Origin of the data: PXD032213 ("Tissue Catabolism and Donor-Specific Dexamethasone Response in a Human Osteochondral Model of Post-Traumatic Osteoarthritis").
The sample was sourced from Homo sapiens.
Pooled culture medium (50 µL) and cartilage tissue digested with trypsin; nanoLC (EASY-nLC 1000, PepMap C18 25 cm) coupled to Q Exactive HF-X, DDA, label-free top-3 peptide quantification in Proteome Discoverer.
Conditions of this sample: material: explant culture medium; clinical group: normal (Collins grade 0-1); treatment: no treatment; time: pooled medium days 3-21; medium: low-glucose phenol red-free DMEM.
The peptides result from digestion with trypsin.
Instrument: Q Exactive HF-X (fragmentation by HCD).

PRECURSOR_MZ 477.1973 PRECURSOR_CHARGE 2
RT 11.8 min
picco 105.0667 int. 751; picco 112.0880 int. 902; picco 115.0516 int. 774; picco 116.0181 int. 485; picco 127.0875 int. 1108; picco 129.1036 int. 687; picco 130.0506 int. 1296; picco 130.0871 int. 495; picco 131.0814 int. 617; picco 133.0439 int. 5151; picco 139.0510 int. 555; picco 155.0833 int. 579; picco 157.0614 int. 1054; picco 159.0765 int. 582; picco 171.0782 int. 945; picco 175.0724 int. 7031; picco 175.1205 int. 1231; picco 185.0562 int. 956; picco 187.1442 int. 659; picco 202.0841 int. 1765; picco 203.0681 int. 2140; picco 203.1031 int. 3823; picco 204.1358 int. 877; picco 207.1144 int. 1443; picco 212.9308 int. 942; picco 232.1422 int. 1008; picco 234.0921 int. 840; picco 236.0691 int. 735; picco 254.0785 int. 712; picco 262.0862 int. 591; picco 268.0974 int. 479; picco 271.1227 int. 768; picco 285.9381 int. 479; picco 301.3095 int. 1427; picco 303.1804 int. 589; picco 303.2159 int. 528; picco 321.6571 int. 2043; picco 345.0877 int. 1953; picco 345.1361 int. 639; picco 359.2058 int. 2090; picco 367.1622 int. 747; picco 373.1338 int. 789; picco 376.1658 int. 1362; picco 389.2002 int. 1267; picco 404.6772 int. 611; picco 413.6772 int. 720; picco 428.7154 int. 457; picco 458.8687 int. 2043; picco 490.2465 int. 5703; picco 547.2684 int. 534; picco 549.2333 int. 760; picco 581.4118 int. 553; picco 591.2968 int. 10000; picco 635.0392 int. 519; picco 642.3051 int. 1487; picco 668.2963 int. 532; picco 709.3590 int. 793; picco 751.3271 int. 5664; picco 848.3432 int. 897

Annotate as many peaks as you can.
203.10: y2 +PS, 359.21: y3 +R, 490.25: y4 +M, 591.30: y5 +T, 751.33: y6 +C(cam), 376.17: y6^2, 203.07: b2 +DS, 848.34: b7, 367.16: y6-H2O^2, 185.06: b2-H2O, 345.09: b3-H2O, 175.07: a2, 234.09: internal-C(cam)T-CO, 262.09: internal-C(cam)T, 389.20: internal-TMR, 549.23: internal-C(cam)TMR, 112.09: Imm-R-NH3, 133.04: Imm-C(cam)

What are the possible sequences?
DSC(cam)TMRPS (prob. 99%)

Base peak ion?
That peak, m/z 591.2968, is y5: the last 5 residues (TMRPS), charge 1+.

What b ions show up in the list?
b2 and b7.